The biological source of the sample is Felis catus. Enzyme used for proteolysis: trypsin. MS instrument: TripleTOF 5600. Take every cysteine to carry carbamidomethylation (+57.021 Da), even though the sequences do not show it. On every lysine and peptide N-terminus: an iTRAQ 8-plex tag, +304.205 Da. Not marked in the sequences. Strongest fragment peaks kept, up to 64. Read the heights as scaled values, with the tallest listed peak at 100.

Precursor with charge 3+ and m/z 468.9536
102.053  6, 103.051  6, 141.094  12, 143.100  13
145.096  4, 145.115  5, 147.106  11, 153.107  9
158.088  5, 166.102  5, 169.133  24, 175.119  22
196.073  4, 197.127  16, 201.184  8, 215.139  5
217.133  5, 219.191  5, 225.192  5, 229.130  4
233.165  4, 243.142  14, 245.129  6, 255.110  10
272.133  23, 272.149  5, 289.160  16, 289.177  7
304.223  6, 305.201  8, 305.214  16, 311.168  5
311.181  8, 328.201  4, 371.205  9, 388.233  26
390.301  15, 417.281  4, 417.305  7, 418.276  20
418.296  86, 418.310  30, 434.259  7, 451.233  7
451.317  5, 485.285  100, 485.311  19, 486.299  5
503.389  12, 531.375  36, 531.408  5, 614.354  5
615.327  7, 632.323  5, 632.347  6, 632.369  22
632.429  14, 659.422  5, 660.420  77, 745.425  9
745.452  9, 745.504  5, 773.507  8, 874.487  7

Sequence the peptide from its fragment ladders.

Neutral precursor mass: 1403.839 Da, from m/z 468.9536 at charge 3+.

y fragments, read from the C-terminus, starting with one water and one proton (19.018):
y1 175.119: +156.101 = R
y2 289.160: +114.041 = N
y3 388.233: +99.073 = V
y4 485.285: +97.052 = P
y5 632.347: +147.062 = F
y6 745.425: +113.078 = L/I
y7 874.487: +129.062 = E
Gap from the last y ion to MH+: 530.36 = perhaps L/I + L/I, after taking off the terminal +304.21

With a proton (1.007) as the starting point, the b ladder from the N-terminus reads:
b1 418.296: +417.289 = L/I with the terminal +304.21
b2 531.375: +113.079 = L/I
b3 660.420: +129.045 = E
b4 773.507: +113.087 = L/I

The spectrum is assigned to LLELFPVNR, calculated mass 1403.844 Da. Telling L from I takes more than these masses.

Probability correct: 99%
Assigned peaks:
mz,ion
102.053,Imm-E
169.133,int PV-CO
175.119,y1
197.127,int PV
217.133,int FP-CO
243.142,y4++
245.129,int FP
272.133,y2-NH3
289.160,y2
305.214,whole tag
311.168,int PVN
371.205,y3-NH3
388.233,y3
390.301,a1
418.296,b1
485.285,y4
503.389,a2
531.375,b2
615.327,y5-NH3
632.347,y5
632.429,a3
660.420,b3
745.425,y6
773.507,b4
874.487,y7